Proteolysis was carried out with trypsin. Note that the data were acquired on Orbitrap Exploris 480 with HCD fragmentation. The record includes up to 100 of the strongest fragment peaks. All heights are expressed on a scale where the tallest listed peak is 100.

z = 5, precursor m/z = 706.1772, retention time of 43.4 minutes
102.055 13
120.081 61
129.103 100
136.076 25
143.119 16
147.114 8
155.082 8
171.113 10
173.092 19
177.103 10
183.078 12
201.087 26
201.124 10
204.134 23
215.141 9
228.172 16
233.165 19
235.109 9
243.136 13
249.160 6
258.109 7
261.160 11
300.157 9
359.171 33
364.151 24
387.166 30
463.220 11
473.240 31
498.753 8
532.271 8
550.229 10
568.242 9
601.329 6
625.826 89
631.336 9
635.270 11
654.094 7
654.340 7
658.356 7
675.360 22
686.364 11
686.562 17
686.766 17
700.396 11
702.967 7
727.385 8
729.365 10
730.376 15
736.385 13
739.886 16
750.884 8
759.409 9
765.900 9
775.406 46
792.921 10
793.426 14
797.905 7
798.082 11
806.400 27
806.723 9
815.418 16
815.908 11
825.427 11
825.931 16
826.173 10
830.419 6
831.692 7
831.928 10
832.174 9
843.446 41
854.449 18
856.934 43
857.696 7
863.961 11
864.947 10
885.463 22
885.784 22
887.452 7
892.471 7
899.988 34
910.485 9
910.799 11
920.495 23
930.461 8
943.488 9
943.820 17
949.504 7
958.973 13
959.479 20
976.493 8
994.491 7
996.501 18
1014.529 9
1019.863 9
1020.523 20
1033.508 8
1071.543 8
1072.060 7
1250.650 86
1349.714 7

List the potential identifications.
VKLEMVVDDKDIDEVITIIRENAETGKPGDGK
Certainty: 0.99

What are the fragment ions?
129.103 y1-H2O
843.446 y16^2
899.988 y17^2
473.240 y5
806.400 b14-H2O^2
204.134 y2
959.479 y10
686.766 y31^5 iso2
686.562 y31^5 iso1
815.418 b14^2
228.172 b2
793.426 y15^2 iso1
102.055 immonium E
736.385 y14^2
686.364 y31^5
700.396 b6
792.921 y15^2
864.947 b15^2
1019.863 y28^3
759.409 y8
750.884 b13^2
147.114 y1
727.385 y14-H2O^2
1071.543 y20^2
949.504 y18^2
658.356 y7
601.329 b5